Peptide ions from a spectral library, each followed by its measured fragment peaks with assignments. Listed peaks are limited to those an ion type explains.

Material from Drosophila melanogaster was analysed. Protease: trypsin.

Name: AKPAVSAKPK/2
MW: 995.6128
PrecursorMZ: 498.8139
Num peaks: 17
129.1023 999 y1-H2O
147.1133 88 y1
200.1395 212 b2
226.1557 88 y2-H2O
244.1663 329 y2
268.1665 112 int(PAV)
287.1725 67 int(SAK)
355.2003 127 int(PAVS)
390.2477 41 y8-H2O^2+
399.2490 527 y8^2+
426.2359 77 int(PAVSA)
463.2962 44 y9^2+
530.3320 147 y5
554.3323 226 b6
629.4034 152 y6
700.4411 133 y7
797.4896 645 y8
Assignment confidence: 0.99

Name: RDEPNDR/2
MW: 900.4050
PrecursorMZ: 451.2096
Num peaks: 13
112.0869 146 immonium R-NH3
157.1092 129 y1-H2O
158.0926 169 y1-NH3
175.1194 999 y1
272.1359 224 b2
373.1863 128 a3
401.1783 378 b3
442.7013 471 parent-NH3^2+
501.2444 361 y4
612.2752 181 b5
630.2891 303 y5
727.3065 349 b6
745.3219 183 y6
Assignment confidence: 0.99

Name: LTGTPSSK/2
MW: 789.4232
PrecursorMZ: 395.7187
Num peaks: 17
129.1028 583 y1-H2O
130.0870 295 y1-NH3
147.1136 292 y1
187.1454 278 a2
197.1303 120 b2-H2O
215.1404 137 b2
216.1368 75 y2-H2O
234.1470 225 y2
244.1674 81 a3
321.1799 130 y3
400.2229 134 y4-H2O
418.2331 999 y4
519.2809 62 y5
558.2938 130 y6-H2O
576.3075 171 y6
659.3373 124 y7-H2O
677.3552 239 y7
Assignment confidence: 0.99